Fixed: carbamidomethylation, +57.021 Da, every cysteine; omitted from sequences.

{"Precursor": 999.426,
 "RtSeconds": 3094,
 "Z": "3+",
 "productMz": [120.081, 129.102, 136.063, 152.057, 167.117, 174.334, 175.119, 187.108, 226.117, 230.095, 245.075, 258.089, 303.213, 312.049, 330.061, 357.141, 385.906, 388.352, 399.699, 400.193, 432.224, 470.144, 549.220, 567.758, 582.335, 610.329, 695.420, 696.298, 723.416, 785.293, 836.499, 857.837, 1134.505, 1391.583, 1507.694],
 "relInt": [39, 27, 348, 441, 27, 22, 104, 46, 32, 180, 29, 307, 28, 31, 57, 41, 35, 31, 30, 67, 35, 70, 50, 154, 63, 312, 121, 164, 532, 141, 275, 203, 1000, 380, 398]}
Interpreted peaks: y3 = 432.224; y11 = 1134.505; y11^2 = 567.758; y13 = 1391.583; y13^2 = 696.298; b3 = 400.193; b5 = 610.329; b6 = 723.416; b7 = 836.499; b13-98 = 1507.694; a5 = 582.335; a6 = 695.420; internal QP = 226.117; internal PC-28 = 230.095; internal DE = 245.075; internal PC = 258.089; internal PGSD = 357.141
Best candidate: RNEPIIIS[Phospho]DDDEQPCPGSDTSSAHYI (high)
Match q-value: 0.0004 | Protein's organism: Homo sapiens

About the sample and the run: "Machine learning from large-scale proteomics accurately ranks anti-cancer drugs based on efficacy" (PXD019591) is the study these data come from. Biological source: Homo sapiens. Cleavage enzyme: trypsin. Mass spectrometer used: Q Exactive Plus.